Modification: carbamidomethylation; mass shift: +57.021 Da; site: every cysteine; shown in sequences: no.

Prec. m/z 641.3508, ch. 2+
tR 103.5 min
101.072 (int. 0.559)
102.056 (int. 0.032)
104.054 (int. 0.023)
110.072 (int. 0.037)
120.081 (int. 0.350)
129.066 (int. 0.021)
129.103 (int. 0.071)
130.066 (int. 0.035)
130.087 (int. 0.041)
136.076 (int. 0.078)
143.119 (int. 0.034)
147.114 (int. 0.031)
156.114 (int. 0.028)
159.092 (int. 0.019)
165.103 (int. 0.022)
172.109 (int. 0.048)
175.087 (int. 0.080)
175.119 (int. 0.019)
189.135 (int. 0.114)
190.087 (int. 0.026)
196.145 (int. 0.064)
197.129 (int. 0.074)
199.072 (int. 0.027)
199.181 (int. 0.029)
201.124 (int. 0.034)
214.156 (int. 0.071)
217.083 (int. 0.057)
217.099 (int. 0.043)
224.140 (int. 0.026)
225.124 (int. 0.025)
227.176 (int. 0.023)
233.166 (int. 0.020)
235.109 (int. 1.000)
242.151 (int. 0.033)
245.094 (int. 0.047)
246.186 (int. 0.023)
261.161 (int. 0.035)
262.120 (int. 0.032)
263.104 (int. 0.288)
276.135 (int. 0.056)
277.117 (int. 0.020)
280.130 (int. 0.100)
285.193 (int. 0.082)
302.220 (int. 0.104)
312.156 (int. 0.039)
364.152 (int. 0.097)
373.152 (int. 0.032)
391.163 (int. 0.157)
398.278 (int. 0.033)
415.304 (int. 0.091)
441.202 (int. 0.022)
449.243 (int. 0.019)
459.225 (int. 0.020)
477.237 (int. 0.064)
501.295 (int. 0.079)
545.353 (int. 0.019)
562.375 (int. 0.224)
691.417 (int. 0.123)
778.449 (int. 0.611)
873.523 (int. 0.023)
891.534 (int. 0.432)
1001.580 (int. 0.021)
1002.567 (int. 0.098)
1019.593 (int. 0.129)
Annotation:
| m/z | ion |
|---|---|
| 189.14 | y1 +R(me) |
| 302.22 | y2 +I |
| 415.30 | y3 +L |
| 562.38 | y4 +F |
| 691.42 | y5 +E |
| 778.45 | y6 +S |
| 891.53 | y7 +L |
| 1019.59 | y8 +Q |
| 263.10 | b2 +DF |
| 391.16 | b3 +Q |
| 172.11 | y1-NH3 |
| 285.19 | y2-NH3 |
| 398.28 | y3-NH3 |
| 873.52 | y7-H2O |
| 1001.58 | y8-H2O |
| 1002.57 | y8-NH3 |
| 501.30 | y8-H2O(2+) |
| 245.09 | b2-H2O |
| 373.15 | b3-H2O |
| 235.11 | a2 |
| 199.07 | internal-SE-H2O |
| 199.18 | internal-LI-CO |
| 201.12 | internal-LS |
| 214.16 | internal-QL-CO |
| 217.08 | internal-SE |
| 227.18 | internal-LI |
| 233.17 | internal-FL-CO |
| 242.15 | internal-QL |
| 261.16 | internal-FL |
| 276.14 | internal-FQ |
| 364.15 | internal-SEF |
| 477.24 | internal-LSEF |
| 101.07 | imm Q |
| 102.06 | imm E |
| 120.08 | imm F |
First choice: DFQLSEFLIR(me)
ID confidence: strong
Mods: methylation on R10 | Elemental formula: C60H92N14O17 | Mass error: +8.2 ppm | Cleavages seen: 8 of 9 | Protein match: Small ribosomal subunit protein bS6 (RpsF, Q1Q7G9) | Position in protein: 78-87 | Neutral mass: 1280.687 Da

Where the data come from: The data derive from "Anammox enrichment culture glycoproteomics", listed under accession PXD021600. The study's record names Candidatus Kuenenia stuttgartensis and Candidatus Brocadia sapporoensis. Bead-beating lysis, TCA precipitation, reduction/alkylation, trypsin digestion, HLB desalting, optional ZIC glycopeptide enrichment or in-gel digestion; nanoLC C18 on Q Exactive Plus, DDA top10 (MS2 17K or 140K resolution). Sample conditions: material: enrichment culture biomass. Digestion was done with trypsin. Fragmented by HCD.